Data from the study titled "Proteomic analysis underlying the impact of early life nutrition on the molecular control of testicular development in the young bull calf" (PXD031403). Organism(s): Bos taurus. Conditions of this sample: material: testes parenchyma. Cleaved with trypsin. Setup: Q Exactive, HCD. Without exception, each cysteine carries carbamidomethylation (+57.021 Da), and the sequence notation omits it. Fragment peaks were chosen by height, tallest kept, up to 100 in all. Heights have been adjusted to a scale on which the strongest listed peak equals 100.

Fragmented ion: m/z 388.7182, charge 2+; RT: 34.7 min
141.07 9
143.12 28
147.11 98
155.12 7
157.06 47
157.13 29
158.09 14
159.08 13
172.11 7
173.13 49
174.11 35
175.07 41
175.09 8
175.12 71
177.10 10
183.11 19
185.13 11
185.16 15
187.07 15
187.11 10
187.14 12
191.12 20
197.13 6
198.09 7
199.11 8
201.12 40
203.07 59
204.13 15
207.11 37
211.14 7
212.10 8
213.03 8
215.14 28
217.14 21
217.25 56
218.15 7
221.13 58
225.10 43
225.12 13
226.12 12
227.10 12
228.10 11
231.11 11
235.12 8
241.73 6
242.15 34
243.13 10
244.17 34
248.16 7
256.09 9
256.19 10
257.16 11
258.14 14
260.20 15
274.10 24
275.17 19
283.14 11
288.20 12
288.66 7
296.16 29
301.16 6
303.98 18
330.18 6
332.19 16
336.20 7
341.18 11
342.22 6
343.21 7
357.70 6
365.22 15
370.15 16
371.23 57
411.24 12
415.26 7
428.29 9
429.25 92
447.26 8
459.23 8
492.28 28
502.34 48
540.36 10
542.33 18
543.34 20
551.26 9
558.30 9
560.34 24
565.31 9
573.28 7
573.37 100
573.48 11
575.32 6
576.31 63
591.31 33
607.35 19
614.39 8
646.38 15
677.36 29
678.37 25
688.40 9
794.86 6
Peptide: VTFPGAGK [0.99]
Modifications: none
Molecular formula: C36H57N9O10
Calculated monoisotopic mass: 775.4228 Da
Explained intensity: 24%
Protein: Nibrin (NBN, F6PSE2)
Protein positions: 740-747
Organism: Bos taurus
Neutral mass: 775.422 Da
Peak assignments: 147.11: y1 | 173.13: a2 | 183.11: b2-H2O | 187.11: y2-NH3 | 201.12: b2 | 204.13: y2 | 226.12: int(PGA) | 257.16: y3-H2O | 258.14: y3-NH3 | 275.17: y3 | 283.14: int(PGAG) | 288.66: y6²⁺ | 330.18: b3-H2O | 332.19: y4 | 429.25: y5 | 576.31: y6 | 677.36: y7